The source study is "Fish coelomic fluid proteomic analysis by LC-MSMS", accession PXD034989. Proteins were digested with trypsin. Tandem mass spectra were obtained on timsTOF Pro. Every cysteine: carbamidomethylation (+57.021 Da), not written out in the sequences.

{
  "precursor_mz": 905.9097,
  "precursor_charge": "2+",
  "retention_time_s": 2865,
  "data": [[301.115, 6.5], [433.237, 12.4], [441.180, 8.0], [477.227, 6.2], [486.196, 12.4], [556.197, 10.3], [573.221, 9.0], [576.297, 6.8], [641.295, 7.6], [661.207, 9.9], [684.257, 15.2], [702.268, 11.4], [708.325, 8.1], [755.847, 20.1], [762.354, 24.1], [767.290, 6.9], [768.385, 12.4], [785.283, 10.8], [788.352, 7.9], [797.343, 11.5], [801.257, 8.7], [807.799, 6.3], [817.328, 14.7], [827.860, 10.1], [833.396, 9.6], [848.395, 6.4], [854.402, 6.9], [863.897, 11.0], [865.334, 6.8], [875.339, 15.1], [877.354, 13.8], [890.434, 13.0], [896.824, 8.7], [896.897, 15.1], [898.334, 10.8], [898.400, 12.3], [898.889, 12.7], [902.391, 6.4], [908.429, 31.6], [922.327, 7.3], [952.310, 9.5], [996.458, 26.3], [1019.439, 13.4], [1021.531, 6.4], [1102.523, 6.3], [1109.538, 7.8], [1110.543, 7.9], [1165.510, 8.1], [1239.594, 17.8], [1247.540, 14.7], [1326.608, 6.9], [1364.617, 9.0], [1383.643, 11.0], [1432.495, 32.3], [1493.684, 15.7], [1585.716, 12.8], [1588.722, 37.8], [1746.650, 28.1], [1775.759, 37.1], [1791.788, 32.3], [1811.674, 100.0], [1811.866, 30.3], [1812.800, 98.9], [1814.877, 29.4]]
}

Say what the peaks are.
477.227 is y4; 576.297 is y5; 762.354 is y7; 996.458 is y9; 1109.538 is y10; 755.847 is y14²⁺; 848.395 is y16²⁺; 301.115 is b3; 486.196 is b5; 573.221 is b6; 702.268 is b7; 902.391 is b9; 1364.617 is y13-H2O; 1493.684 is y14-NH3; 556.197 is b6-NH3; 684.257 is b7-H2O; 797.343 is b8-H2O; 896.897 is parent-H2O²⁺; 1110.543 is y10 13C

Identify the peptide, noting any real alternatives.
{"DGQQGSELSFGEVDNTK": "very high"}

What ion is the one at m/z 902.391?
For m/z 902.391, the assignment is b9: the first 9 residues (DGQQGSELS), charge 1+.

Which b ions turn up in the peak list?
b3, b5, b6, b7 and b9.